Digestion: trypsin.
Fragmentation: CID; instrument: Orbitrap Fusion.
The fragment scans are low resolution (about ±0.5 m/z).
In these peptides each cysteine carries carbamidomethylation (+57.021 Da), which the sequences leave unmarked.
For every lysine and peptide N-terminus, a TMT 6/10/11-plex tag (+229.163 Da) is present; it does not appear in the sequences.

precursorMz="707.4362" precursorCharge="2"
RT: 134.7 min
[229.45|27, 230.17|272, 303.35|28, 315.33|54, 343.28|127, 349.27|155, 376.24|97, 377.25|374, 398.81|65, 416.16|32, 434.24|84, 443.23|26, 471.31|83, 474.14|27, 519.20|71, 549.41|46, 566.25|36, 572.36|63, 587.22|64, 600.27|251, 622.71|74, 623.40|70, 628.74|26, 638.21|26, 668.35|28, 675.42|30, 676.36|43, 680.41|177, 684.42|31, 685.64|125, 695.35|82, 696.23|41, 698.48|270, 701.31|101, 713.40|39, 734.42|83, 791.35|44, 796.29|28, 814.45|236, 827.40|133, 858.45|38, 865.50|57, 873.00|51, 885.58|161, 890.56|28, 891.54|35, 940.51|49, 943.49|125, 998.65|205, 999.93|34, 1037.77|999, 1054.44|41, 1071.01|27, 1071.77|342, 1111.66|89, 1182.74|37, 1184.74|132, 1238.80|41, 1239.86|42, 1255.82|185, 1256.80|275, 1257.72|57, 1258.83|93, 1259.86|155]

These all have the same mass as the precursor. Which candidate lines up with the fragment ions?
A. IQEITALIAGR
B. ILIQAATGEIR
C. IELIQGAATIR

The answer is A.

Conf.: 0.99
Peak labels:
a1: 315.33
b1: 343.28
y4: 416.16
a2: 443.23
b2: 471.31
a3: 572.36
b3 or y6: 600.27
y7-NH3: 684.42
b4-H2O: 695.35
b4-H2O M+1: 696.23
precursor-H2O^2+: 698.48
y7: 701.31
b4: 713.40
y8 or b5: 814.45
b6: 885.58
y9: 943.49
b7: 998.65
y10: 1071.77
b8: 1111.66
b9: 1182.74
b10: 1239.86